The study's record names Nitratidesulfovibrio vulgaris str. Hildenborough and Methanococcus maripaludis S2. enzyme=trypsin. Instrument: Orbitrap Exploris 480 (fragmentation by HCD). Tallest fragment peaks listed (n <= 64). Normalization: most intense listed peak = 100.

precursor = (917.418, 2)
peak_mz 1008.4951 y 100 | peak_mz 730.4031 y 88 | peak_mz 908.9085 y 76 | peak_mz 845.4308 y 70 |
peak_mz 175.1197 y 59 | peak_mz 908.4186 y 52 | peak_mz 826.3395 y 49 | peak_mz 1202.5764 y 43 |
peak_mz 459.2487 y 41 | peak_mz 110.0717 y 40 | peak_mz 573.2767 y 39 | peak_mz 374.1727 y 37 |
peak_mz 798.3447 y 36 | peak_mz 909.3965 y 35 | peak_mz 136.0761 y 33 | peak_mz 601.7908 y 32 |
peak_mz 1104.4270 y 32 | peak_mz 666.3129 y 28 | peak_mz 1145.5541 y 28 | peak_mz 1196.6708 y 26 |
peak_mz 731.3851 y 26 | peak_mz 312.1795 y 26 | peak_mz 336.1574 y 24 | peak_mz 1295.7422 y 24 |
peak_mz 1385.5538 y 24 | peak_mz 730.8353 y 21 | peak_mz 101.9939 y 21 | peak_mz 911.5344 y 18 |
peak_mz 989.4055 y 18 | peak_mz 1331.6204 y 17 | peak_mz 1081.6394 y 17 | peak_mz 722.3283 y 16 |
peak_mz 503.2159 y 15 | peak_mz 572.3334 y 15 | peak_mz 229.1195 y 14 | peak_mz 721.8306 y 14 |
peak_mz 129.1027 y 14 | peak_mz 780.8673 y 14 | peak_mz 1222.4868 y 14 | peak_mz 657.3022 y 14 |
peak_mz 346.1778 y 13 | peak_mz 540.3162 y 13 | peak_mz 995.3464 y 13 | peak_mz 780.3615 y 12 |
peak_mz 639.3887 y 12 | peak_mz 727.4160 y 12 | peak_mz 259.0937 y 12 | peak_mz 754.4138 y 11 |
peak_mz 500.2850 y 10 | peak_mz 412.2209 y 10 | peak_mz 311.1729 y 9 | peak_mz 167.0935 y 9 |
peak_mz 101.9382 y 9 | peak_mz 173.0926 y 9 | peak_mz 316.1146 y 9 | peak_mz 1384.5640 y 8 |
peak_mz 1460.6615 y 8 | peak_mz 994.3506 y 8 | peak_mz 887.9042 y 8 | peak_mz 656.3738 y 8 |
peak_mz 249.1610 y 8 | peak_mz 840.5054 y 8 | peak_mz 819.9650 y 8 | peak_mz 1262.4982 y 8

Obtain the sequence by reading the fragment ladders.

Precursor m/z 917.418, charge 2+, neutral mass 1832.821 Da.

The y ions, taken from the C-terminus, build up from water plus a proton (19.018):
y1 175.1197: +156.1019 = R
y2 312.1795: +137.0598 = H
y3 459.2487: +147.0692 = F
y4 572.3334: +113.0847 = L/I
y6 730.4031: +158.0697 = a gap that fits A + S, or G + T (order open)
y7 845.4308: +115.0277 = D
y8 1008.4951: +163.0643 = Y
y9 1145.5541: +137.0590 = H
y10 1202.5764: +57.0223 = G
y11 1331.6204: +129.0440 = E
y12 1460.6615: +129.0411 = E
End of the y ladder to MH+: 373.17 = an unresolved gap

b series, N-terminal end first, starting from the mass of a proton (1.007):
b ion 374.1727: +373.1654 = an unresolved gap
b ion 503.2159: +129.0432 = E
b ion 826.3395: +323.1236 = a gap that fits H + W (order open)
b ion 989.4055: +163.0660 = Y
b ion 1104.4270: +115.0215 = D
b ion 1262.4982: +158.0712 = a gap that fits A + S, or G + T (order open)

So far the sequence reads <gap 373.1654>EEGHYD<gap 158.0712>LFHR, with masses in place of the unread parts. L stands for leucine or isoleucine, which have the same mass.

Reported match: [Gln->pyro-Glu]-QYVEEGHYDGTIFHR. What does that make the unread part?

Gap 373.1654 -> [Gln->pyro-Glu]-QYV (373.164)
Gap 158.0712 -> GT (158.069)
Calculated mass 1832.812 Da; observed 1832.821 Da.

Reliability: secure
Annotation: {"immonium H": 110.0717, "immonium Y": 136.0761, "y1": 175.1197, "int(VE)": 229.1195, "int(EE)": 259.0937, "y2": 312.1795, "int(EEG)": 316.1146, "a3": 346.1778, "b3": 374.1727, "y3": 459.2487, "b4": 503.2159, "y4": 572.3334, "y9++": 573.2767, "y10++": 601.7908, "y11-H2O++": 657.3022, "y11++": 666.3129, "y12-H2O++": 721.8306, "y12-NH3++": 722.3283, "y6": 730.4031, "y12++": 730.8353, "y13++": 780.3615, "y13++ isotope": 780.8673, "a7": 798.3447, "b7": 826.3395, "y7": 845.4308, "p-H2O++": 908.4186, "p-NH3++": 908.9085, "b8": 989.4055, "y8": 1008.4951, "b9": 1104.4270, "y9": 1145.5541, "y10": 1202.5764, "b11": 1262.4982, "y11": 1331.6204, "y12": 1460.6615}